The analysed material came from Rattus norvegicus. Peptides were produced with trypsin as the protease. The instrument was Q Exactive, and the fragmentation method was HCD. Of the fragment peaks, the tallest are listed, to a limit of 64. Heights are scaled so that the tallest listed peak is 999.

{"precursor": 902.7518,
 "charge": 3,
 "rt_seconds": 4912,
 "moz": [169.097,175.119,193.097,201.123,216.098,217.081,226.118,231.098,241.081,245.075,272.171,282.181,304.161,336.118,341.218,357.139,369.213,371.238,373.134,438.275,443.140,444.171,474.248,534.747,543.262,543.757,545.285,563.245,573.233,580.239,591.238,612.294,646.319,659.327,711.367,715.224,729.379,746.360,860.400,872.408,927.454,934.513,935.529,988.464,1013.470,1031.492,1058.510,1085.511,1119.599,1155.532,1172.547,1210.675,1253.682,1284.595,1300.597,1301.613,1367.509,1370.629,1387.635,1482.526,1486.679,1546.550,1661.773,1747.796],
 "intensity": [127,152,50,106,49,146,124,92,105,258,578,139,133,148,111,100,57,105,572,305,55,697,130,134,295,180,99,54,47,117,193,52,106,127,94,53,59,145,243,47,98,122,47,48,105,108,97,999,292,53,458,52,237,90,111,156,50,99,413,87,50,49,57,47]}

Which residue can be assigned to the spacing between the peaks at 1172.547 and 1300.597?
With a residue mass of 128.059, glutamine (Q) matches the gap of 128.050.

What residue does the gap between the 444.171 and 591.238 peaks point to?
The spacing comes out at 147.067. That corresponds to phenylalanine (F), residue mass 147.068.

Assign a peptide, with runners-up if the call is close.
{"DEQAFPALSSSSVSQSPQNSNACVPR": "99%"}

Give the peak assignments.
{"internal PA": 169.097, "y1": 175.119, "internal LS": 201.123, "internal SQ": 216.098, "a2": 217.081, "internal PQ": 226.118, "b2": 245.075, "y2": 272.171, "internal PAL": 282.181, "internal PALS": 369.213, "y3": 371.238, "b3": 373.134, "b4": 444.171, "y4": 474.248, "y10-NH3++": 534.747, "y10++": 543.262, "y5": 545.285, "a5": 563.245, "b5-H2O": 573.233, "b5": 591.238, "y6": 659.327, "y7": 746.360, "y8": 860.400, "b8": 872.408, "y9": 988.464, "y21++": 1058.510, "y10": 1085.511, "y11-NH3": 1155.532, "y11": 1172.547, "y12": 1300.597, "b13-H2O": 1301.613, "y13": 1387.635, "y17": 1747.796}